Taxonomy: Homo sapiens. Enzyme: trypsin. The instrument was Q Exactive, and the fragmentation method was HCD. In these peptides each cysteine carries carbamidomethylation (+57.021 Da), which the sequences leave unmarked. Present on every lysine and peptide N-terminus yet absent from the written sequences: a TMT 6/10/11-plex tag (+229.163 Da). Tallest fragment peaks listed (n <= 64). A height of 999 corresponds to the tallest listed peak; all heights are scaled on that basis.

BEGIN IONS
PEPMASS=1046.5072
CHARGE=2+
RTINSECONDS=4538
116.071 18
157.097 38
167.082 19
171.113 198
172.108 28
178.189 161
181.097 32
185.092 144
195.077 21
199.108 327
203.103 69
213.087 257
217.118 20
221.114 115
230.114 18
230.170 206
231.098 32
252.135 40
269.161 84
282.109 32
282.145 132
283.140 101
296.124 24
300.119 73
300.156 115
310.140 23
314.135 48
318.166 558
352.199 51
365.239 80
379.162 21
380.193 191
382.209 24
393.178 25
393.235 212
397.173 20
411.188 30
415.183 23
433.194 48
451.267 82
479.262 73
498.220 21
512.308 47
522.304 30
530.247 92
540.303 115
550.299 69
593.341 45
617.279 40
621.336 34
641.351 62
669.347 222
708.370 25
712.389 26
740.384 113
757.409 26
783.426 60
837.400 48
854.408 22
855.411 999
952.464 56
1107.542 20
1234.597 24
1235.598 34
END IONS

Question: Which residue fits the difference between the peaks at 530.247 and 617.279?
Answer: The spacing comes out at 87.032. That corresponds to serine (S), residue mass 87.032.

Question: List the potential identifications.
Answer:
#1 YFEADPPGQVAASPDPTT [near certain, 99%]

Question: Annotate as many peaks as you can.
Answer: internal SP-CO = 157.097 | internal SP-H2O = 167.082 | internal VA = 171.113 | internal PT-H2O = 181.097 | internal SP = 185.092 | internal PT = 199.108 | y2-H2O = 203.103 | internal DP = 213.087 | y2 = 221.114 | internal AAS = 230.114 | whole tag = 230.170 | internal PPG = 252.135 | internal SPD-H2O = 282.109 | internal PGQ = 283.140 | internal DPT-H2O = 296.124 | internal SPD = 300.119 | y3-H2O = 300.156 | internal DPP = 310.140 | internal DPT = 314.135 | y3 = 318.166 | a1 = 365.239 | internal PPGQ = 380.193 | internal PGQV = 382.209 | b1 = 393.235 | internal SPDP = 397.173 | internal PDPT = 411.188 | y4-H2O = 415.183 | y4 = 433.194 | internal PPGQV = 479.262 | a2 = 512.308 | y5 = 530.247 | b2 = 540.303 | internal PPGQVA = 550.299 | y6 = 617.279 | a3 = 641.351 | b3 = 669.347 | a4 = 712.389 | b4 = 740.384 | b5-H2O = 837.400 | b5 = 855.411 | b6 = 952.464 | b9 = 1234.597 | b9+i = 1235.598

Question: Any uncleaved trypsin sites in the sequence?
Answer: Missed cleavages: none.

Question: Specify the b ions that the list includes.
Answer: b1, b2, b3, b4, b5, b6 and b9.

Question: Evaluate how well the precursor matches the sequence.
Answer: That is an error of -0.1 ppm, since the calculated m/z is 1046.5073.